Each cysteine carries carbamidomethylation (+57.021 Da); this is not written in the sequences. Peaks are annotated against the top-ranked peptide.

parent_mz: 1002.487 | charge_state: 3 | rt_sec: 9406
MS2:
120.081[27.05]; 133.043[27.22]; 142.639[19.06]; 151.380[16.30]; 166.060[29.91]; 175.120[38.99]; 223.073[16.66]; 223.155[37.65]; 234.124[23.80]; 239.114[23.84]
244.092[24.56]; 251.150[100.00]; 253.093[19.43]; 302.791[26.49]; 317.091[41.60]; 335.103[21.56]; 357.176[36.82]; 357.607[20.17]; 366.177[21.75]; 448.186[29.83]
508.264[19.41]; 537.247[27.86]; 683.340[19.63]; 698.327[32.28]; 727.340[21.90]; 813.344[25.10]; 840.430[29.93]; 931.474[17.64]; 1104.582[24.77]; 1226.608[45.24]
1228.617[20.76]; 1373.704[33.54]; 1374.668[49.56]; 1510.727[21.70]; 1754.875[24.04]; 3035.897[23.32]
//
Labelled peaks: 175.12 is y1 +R | 727.34 is y5 | 840.43 is y6 +I | 1226.61 is y10 | 1373.70 is y11 +F | 1510.73 is y12 +H | 335.10 is b3 +SSC | 448.19 is b4 +L | 698.33 is b6 +LH | 813.34 is b7 +D | 317.09 is b3-18 | 366.18 is internal LHD | 120.08 is imm F | 133.04 is imm C(cam)
Call: SSCLLHDIGNPPFGHFGETVIQNYFR, probable, 90%
Explained intensity: 40%
Backbone bonds with an ion: 10 of 25
Protein match: Deoxyguanosinetriphosphate triphosphohydrolase (PMI3501, B4F2R6)
Position in protein: 111-136
Protein's organism: Proteus mirabilis
Observed mass: 3004.439 Da
Residues the ladder does not order: S1-C3, L5-H6, I8-G14, G17-V20, Q22-F25

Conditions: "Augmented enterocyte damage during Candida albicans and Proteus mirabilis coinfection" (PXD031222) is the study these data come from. Species listed for the study: Candida albicans and Proteus mirabilis HI4320. Sample details: strain: HI4320; medium: KBM cell culture medium; treatment: none (unconditioned medium); time: 5 h. Proteolysis was carried out with trypsin. Data were collected on Q Exactive HF.